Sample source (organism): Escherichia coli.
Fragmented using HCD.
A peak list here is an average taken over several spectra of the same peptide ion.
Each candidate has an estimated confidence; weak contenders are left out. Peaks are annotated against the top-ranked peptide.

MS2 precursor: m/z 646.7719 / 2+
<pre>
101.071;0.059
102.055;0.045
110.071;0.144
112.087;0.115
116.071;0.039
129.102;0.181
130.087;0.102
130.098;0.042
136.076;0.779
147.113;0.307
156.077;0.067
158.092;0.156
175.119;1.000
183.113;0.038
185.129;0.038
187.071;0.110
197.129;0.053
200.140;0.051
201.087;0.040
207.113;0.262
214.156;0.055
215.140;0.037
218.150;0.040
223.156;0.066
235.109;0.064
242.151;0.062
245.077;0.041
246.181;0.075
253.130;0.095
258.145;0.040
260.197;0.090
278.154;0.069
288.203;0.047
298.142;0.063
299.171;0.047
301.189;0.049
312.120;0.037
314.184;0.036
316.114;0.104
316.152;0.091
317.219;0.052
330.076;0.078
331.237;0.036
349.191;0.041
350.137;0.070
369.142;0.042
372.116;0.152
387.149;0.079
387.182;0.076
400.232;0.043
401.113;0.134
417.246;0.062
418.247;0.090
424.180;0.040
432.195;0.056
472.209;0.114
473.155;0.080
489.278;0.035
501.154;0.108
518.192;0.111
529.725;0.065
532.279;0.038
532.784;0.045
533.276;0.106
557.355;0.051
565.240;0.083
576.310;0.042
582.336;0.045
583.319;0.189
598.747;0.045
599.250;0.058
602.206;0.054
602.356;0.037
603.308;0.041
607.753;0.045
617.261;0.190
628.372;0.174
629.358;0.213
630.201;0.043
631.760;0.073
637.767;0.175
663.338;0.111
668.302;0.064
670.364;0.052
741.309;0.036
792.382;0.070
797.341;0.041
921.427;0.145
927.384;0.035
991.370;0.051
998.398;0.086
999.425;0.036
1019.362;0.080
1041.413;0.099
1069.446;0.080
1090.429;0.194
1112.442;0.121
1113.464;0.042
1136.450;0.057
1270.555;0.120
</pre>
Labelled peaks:
ion	m/z
y1 +R	175.119
y4 +SGV	418.247
y5 +A	489.278
y6 +S	576.310
y7 +S	663.338
y8 +E	792.382
y9 +E	921.427
y10++ +D(+21.98)	529.725
y11++ +A	565.240
b2 +YA	235.109
b3 +D(+21.98)	372.116
b4 +E	501.154
b5 +E	630.201
b10	1019.362
y1-NH3	158.092
y3-NH3	314.184
y4-H2O	400.232
y10-NH3	1041.413
y11-NH3	1112.442
a2	207.113
a5	602.206
a10	991.370
prec-H2O++	637.767
imm(E)	102.055
imm(R-NH3)	112.087
imm(Y)	136.076
y11-NH3 13C	1113.464
Peptide call: YADEESSASGVR, carrying a sodium ion in place of a proton (+21.982 Da) at an undetermined site, 0.99
Protein: Cation efflux system protein CusB (cusB, P77239)
Protein positions: 72-83
Taxon: Escherichia coli